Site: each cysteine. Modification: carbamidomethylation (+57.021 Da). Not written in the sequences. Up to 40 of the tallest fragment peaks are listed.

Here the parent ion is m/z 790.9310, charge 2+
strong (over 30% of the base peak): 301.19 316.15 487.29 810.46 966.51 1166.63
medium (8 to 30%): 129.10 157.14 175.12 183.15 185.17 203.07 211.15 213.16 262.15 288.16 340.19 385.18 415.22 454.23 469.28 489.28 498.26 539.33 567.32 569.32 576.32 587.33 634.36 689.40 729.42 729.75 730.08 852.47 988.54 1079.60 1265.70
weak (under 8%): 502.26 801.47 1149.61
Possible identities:
#1 SDLVSLNYLSNLSR - firm, 99%
Monoisotopic mass: 1579.8206 Da
Error: +17.0 ppm
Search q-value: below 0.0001
From protein: Mga helix-turn-helix domain-containing protein (CKN69_06380, A0A2R8A2X8)
Taxon: Carnobacterium divergens
Measured neutral mass: 1579.847 Da
Order taken from the database: S1-D2, N11-L12
Marked peaks:
y1 +R 175.12
y2 +S 262.15
y4 +NL 489.28
y5 +S 576.32
y6 +L 689.40
y7 +Y 852.47
y8 +N 966.51
y9 +L 1079.60
y10 +S 1166.63
y11 +V 1265.70
b2 +SD 203.07
b3 +L 316.15
b4 +V 415.22
b5 +S 502.26
y10-17 1149.61
a3 288.16
int. LV-28 185.17
int. LV 213.16

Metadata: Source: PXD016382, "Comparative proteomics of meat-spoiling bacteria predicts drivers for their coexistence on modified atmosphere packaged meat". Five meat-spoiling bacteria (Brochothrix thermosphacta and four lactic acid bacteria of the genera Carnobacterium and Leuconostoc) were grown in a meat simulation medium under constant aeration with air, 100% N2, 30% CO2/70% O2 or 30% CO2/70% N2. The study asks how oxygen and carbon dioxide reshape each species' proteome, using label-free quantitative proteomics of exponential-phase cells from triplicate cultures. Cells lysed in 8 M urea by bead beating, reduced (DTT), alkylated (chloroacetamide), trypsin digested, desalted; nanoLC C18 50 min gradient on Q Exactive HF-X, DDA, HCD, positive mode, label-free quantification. Recorded for this sample: material: bacterial cells; medium: meat simulation medium; time: exponential growth phase. Cleavage enzyme: trypsin. Instrument = Q Exactive HF-X; fragmentation = HCD.